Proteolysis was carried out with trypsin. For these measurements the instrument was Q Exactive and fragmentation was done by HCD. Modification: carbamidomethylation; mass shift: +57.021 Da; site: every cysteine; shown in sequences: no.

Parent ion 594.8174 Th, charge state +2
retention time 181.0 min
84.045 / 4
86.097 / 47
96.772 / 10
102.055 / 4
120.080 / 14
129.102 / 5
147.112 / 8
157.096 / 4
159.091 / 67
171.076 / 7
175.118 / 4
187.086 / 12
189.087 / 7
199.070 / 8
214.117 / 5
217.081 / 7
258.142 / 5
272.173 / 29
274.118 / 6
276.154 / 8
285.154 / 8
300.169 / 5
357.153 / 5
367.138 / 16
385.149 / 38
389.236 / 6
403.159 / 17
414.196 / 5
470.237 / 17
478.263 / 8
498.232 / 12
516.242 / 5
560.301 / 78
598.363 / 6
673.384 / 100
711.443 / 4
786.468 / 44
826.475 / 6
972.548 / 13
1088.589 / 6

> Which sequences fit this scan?
1. ESWILGNLEK: 99%

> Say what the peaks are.
y1 (147.112), y2 (276.154), y3 (389.236), y5 (560.301), y6 (673.384), y7 (786.468), y8 (972.548), b2 (217.081), b3 (403.159), b4 (516.242), y1-H2O (129.102), y2-H2O (258.142), y8-NH3(2+) (478.263), b2-H2O (199.070), b3-H2O (385.149), b4-H2O (498.232), a1 (102.055), a2 (189.087), internal WI-CO (272.173), internal SW (274.118), internal LGN (285.154), internal WI (300.169), internal GNLE (414.196), imm. E-H2O (84.045), imm. L/I (86.097), imm. W (159.091)

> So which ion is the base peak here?
What appears at m/z 673.384 is y6, namely the last 6 residues (LGNLEK), charge 1+.